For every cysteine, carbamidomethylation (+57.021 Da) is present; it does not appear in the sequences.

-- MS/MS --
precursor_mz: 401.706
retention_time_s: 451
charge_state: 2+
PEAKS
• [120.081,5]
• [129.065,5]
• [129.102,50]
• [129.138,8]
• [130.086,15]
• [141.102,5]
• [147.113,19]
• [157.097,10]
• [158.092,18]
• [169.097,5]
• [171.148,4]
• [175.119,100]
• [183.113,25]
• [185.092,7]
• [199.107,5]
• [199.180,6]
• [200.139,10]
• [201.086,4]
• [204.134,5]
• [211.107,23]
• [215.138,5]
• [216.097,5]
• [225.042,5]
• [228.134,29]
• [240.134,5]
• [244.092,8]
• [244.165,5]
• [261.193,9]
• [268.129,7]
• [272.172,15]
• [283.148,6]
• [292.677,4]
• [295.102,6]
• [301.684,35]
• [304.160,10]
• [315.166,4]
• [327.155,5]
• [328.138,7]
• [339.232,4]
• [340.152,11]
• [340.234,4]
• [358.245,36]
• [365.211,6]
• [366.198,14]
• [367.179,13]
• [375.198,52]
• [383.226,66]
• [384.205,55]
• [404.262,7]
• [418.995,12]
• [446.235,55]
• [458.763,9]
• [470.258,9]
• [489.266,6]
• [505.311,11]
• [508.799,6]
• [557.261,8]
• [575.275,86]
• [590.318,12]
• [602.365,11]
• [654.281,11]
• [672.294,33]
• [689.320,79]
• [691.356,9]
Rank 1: LNEAAER (99%)
Modified residues: none
Backbone bonds with an ion: 6 of 6
Measured neutral mass: 801.397 Da
Order not shown by the fragments: none
Peaks accounted for: y1 (175.119); y2 (304.160); y3 (375.198); y4 (446.235); y5 (575.275); y6 (689.320); b2 (228.134); y1-NH3 (158.092); y5-H2O (557.261); y6-NH3 (672.294); b2-NH3 (211.107); b3-NH3 (340.152); a2 (200.139); EA internal (201.086); NE-CO internal (216.097); NE internal (244.092)

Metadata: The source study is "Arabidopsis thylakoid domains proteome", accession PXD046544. The sample was taken from Arabidopsis thaliana. Thylakoids from rosettes solubilised with digitonin, fractions pelleted by differential centrifugation; short SDS-PAGE, in-gel trypsin digestion; C18 nanoLC 60 min gradient, Q Exactive HF data-dependent MS/MS, iRT peptides spiked. Recorded for this sample: strain: Col-0; genotype: wild type; material: thylakoid stroma lamellae fraction. Proteolysis: trypsin. The experiment used HCD for fragmentation.